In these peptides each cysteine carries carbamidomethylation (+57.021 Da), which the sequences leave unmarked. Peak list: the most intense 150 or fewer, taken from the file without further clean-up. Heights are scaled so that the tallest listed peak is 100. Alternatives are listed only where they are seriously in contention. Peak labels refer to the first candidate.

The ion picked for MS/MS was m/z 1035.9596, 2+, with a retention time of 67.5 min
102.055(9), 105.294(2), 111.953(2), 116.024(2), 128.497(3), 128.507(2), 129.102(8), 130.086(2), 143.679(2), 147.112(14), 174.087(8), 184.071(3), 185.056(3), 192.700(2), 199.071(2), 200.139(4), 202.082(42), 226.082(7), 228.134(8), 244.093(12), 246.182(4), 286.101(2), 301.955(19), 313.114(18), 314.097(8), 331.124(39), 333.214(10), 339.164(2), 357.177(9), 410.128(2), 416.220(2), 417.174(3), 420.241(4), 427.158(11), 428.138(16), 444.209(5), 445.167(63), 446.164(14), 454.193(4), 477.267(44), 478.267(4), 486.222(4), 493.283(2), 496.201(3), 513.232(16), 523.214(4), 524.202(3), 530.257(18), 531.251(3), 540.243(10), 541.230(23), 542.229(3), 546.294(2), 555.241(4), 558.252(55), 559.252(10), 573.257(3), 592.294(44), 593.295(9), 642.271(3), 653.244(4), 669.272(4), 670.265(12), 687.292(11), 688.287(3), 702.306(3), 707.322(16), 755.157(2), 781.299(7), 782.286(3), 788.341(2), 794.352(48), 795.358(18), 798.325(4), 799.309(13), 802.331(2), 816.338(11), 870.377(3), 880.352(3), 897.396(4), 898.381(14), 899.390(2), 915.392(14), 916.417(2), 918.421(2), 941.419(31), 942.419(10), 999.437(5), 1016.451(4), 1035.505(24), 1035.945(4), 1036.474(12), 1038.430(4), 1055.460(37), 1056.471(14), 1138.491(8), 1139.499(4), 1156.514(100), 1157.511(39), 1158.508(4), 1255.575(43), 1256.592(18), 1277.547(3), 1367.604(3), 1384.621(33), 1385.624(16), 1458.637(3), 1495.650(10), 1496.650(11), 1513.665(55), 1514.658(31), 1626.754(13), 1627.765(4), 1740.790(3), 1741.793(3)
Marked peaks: 147.112 y(1); 246.182 y(2); 333.214 y(3); 420.241 y(4); 477.267 y(5); 592.294 y(6); 707.322 y(7); 794.352 y(8); 941.419 y(9); 1055.460 y(10); 1156.514 y(11); 1255.575 y(12); 1384.621 y(13); 1513.665 y(14); 1626.754 y(15); 1740.790 y(16); 202.082 b(2); 331.124 b(3); 445.167 b(4); 558.252 b(5); 687.292 b(6); 816.338 b(7); 915.392 b(8); 1016.451 b(9); 1277.547 b(11); 129.102 y(1)-H2O; 130.086 y(1)-NH3; 1038.430 y(10)-NH3; 1138.491 y(11)-H2O; 1367.604 y(13)-NH3; 1495.650 y(14)-H2O; 1496.650 y(14)-NH3; 184.071 b(2)-H2O; 185.056 b(2)-NH3; 313.114 b(3)-H2O; 314.097 b(3)-NH3; 427.158 b(4)-H2O; 428.138 b(4)-NH3; 540.243 b(5)-H2O; 541.230 b(5)-NH3; 670.265 b(6)-NH3; 798.325 b(7)-H2O; 799.309 b(7)-NH3; 897.396 b(8)-H2O; 898.381 b(8)-NH3; 999.437 b(9)-NH3; 174.087 a(2); 417.174 a(4); 530.257 a(5); 788.341 a(7); 200.139 NI-CO internal; 226.082 EN-H2O internal; 228.134 NI internal; 244.093 EN internal; 339.164 ENI-H2O internal; 357.177 ENI internal; 444.209 SENI internal; 486.222 ENIE internal; 102.055 imm. E; 478.267 y(5) isotope; 542.229 b(5)-NH3 isotope; 559.252 b(5) isotope; 593.295 y(6) isotope; 795.358 y(8) isotope; 899.390 b(8)-NH3 isotope; 942.419 y(9) isotope; 1056.471 y(10) isotope; 1139.499 y(11)-H2O isotope; 1157.511 y(11) isotope; 1158.508 y(11) 2nd isotope; 1385.624 y(13) isotope; 1514.658 y(14) isotope; 1627.765 y(15) isotope; 1741.793 y(16) isotope
Suggested sequence: NSENIEEVTNFSDN(deam)GSSVK, probability 99%
Mods: deamidation on N14; Monoisotopic mass: 2069.9025 Da; Share of listed intensity explained: 86%; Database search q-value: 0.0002; Protein: Calcium-transporting ATPase 2, endoplasmic reticulum-type (ECA2, O23087); Neutral mass: 2069.905 Da; Order not fixed by the main ion series: N1-S2

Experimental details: Sample organism: Arabidopsis thaliana. Conditions of this sample: strain: Columbia-0; genotype: wild type. The protease here was trypsin. Precursors were fragmented using HCD; instrument: Q Exactive HF.